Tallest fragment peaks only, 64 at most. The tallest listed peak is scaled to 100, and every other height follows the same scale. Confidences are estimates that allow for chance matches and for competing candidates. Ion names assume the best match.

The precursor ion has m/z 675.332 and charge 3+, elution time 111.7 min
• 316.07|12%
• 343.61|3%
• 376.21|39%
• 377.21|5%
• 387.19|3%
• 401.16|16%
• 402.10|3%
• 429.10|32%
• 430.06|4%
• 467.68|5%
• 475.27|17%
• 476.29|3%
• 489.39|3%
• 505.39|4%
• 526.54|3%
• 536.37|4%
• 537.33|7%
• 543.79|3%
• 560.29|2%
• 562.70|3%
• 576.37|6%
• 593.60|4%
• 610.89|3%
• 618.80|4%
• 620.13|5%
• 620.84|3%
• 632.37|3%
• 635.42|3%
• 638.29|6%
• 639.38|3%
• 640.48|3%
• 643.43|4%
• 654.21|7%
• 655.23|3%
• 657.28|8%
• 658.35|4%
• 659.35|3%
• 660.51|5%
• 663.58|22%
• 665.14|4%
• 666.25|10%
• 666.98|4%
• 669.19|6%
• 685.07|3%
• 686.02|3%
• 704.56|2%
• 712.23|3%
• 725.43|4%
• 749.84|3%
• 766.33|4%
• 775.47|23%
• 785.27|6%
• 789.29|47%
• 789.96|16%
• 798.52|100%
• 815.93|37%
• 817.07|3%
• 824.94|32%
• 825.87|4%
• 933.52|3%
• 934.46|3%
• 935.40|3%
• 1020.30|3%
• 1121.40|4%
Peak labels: 376.21 -> y1 | 475.27 -> y2 | 576.37 -> y3 | 562.70 -> y8++ | 749.84 -> y11++ | 798.52 -> y12++ | 316.07 -> b3 | 429.10 -> b4 | 654.21 -> b6 | 785.27 -> b7 | 775.47 -> b14++ | 824.94 -> b15++ | 789.29 -> y12-H2O++ | 815.93 -> b15-H2O++ | 401.16 -> a4 | 377.21 -> y1 M+1 | 430.06 -> b4 M+1 | 476.29 -> y2 M+1 | 655.23 -> b6 M+1
ID: AEDIPQMDDAFSQTVK(tmt)
Match confidence: near certain
Other contenders: none in contention
PTMs: a TMT 6/10/11-plex tag on K16; Calculated monoisotopic mass: 2022.9771 Da; Intensity explained: 66%; Backbone bonds with an ion: 9 of 15; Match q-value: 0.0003; Protein's organism: Homo sapiens; Order taken from the database: A1-D3, D9-Q13

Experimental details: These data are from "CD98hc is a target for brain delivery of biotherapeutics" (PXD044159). Species of origin: Homo sapiens. The study engineers an Fc-based transport vehicle binding CD98hc (SLC3A2) to carry antibodies across the blood-brain barrier, and characterises its kinetics and biodistribution in knock-in mice and cynomolgus monkeys. These runs are TMT-multiplexed proteomics of isolated brain vessels (capillaries), likely used to profile membrane transporter targets such as CD98hc at the blood-brain barrier. The runs are two TMT sets, each split into 8 high-pH fractions. Proteolysis was carried out with trypsin. Data were collected with CID fragmentation on Orbitrap Fusion. Expect fragment mass errors of up to 0.5 m/z.